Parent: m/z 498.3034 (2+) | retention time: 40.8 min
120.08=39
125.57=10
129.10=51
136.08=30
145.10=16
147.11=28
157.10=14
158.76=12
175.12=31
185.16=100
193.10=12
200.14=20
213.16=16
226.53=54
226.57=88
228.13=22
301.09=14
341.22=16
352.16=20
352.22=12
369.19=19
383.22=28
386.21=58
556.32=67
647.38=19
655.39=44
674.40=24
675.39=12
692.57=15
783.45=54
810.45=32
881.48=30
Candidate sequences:
1) LVQVGLPNR: high, 99%
Mass error: -0.1 ppm | Bond coverage: 5 of 8 | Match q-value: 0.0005 | Order not fixed by the main ion series: L1-V2, G5-L6, P7-N8
Peaks accounted for: 129.10 (int(VG-CO)) | 157.10 (int(VG)) | 175.12 (y1) | 185.16 (a2) | 200.14 (int(VQ-CO)) | 213.16 (b2) | 228.13 (int(VQ)) | 341.22 (b3) | 386.21 (y3) | 556.32 (y5) | 655.39 (y6) | 783.45 (y7)

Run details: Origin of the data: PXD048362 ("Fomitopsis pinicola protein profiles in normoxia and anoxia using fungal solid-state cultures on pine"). Organism: Fomitopsis pinicola. Cleavage enzyme: trypsin. MS instrument: Orbitrap Exploris 480.